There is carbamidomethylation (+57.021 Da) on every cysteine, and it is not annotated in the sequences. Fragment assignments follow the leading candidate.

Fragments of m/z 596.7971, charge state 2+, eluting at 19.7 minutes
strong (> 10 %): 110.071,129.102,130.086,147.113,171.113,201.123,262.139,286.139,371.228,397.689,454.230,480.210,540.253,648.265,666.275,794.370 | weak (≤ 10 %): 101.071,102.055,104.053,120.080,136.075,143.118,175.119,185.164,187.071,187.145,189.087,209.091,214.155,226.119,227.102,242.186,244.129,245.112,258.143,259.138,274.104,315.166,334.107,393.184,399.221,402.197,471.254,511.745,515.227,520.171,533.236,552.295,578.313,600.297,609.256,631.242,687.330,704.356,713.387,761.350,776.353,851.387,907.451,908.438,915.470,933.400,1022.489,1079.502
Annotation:
129.102  y1-H2O
666.275  y6
286.139  b3
794.370  y7
262.139  y2
147.113  y1
540.253  y10 2+
130.086  y1-NH3
371.228  a4
480.210  y4
648.265  y6-H2O
171.113  b2
454.230  y8 2+
397.689  y7 2+
1079.502  y10
907.451  y8
609.256  y5
242.186  internal IK
274.104  internal GES
511.745  y9 2+
104.053  Imm-M
776.353  y7-H2O
244.129  y2-H2O
258.143  a3
143.118  a2
393.184  y3
334.107  internal SMD
713.387  b7
402.197  internal KGES
245.112  y2-NH3
102.055  Imm-E
315.166  internal KGE
1022.489  y9
187.071  internal GE
399.221  b4
515.227  b10-NH3 2+
ID: IGDIKGESMDK (prob. 0.99)
Modified residues: none
Elemental formula: C49H85N13O19S
Precursor mass error: -0.7 ppm
Bond coverage: 10 of 10
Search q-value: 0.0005
Order not shown by the fragments: none

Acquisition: The sample was digested using trypsin. Fragmentation by HCD; spectra measured on LTQ Orbitrap Velos.